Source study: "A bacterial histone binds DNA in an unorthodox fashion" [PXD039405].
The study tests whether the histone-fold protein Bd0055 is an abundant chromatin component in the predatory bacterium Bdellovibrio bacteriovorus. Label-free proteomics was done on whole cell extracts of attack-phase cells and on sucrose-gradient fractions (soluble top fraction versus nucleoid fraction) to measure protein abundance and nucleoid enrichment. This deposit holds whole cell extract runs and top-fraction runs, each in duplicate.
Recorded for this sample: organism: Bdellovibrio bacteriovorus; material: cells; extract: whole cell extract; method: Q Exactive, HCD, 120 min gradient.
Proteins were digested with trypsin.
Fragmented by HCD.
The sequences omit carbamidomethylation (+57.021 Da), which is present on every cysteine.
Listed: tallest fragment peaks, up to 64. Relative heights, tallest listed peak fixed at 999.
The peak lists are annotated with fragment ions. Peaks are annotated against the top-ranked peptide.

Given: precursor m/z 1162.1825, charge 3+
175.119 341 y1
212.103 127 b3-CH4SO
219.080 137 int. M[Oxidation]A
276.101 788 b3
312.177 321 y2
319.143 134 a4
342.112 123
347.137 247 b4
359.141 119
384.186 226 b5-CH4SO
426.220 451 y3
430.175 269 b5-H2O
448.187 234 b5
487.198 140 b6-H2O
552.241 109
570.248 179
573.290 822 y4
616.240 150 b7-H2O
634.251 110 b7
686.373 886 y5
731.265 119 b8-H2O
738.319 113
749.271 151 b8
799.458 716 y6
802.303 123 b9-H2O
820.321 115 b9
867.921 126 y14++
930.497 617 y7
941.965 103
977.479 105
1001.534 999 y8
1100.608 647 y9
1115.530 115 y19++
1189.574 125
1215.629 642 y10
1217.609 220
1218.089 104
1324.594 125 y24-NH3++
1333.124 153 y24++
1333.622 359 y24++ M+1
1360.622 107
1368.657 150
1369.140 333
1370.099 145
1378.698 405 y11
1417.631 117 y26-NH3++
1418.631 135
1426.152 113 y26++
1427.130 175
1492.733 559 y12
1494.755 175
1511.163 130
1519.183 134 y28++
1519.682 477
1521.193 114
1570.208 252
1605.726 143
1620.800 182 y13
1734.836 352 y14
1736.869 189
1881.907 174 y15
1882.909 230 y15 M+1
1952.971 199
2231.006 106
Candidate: AGM[Oxidation]ATGEDAGSSGFGGYAFNQNYDVAMLLFNHR
Probability: 99%
Modified residues: oxidation on M3
Calculated monoisotopic mass: 3483.5248 Da
Explained intensity: 75%
Bonds covered: 22 of 32
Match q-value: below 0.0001
Protein match: Alginate export domain-containing protein (Bd3348, Q6MI29)
Residues: 315-347
Protein's organism: Bdellovibrio bacteriovorus
Residues whose order the peaks leave open: A1-M3, G6-E7, G10-F14, G15-A18